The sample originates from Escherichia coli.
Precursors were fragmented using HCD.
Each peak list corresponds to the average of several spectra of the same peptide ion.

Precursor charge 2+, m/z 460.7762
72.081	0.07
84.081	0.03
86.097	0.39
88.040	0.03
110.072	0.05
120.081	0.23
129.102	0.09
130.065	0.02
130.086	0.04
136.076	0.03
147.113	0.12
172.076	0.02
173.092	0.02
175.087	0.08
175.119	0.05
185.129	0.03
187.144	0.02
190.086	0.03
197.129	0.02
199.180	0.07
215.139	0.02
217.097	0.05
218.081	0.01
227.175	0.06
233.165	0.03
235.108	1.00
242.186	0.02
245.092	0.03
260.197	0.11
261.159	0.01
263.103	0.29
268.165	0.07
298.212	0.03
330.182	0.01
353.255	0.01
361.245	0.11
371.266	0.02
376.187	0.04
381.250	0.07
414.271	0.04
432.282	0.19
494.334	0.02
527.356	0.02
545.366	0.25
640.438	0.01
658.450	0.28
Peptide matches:
#1 DFLIATLK (99%)
Mods: none; Formula: C44H73N9O12; Share of listed intensity explained: 85%; Bond coverage: 6 of 7; Stretches of unproven order: D1-F2
Matched peaks:
mz,ion
147.113,y1+
260.197,y2+
361.245,y3+
432.282,y4+
545.366,y5+
658.450,y6+
263.103,b2+
376.187,b3+
129.102,y1-H2O+
130.086,y1-NH3+
242.186,y2-H2O+
414.271,y4-H2O+
527.356,y5-H2O+
640.438,y6-H2O+
245.092,b2-H2O+
88.040,a1+
235.108,a2+
173.092,internal-AT
185.129,internal-IA
187.144,internal-TL-CO
197.129,internal-TL-H2O
199.180,internal-LI-CO
215.139,internal-TL
227.175,internal-LI
233.165,internal-FL-CO
261.159,internal-FL
298.212,internal-LIA
84.081,immonium K-NH3
86.097,immonium L/I
120.081,immonium F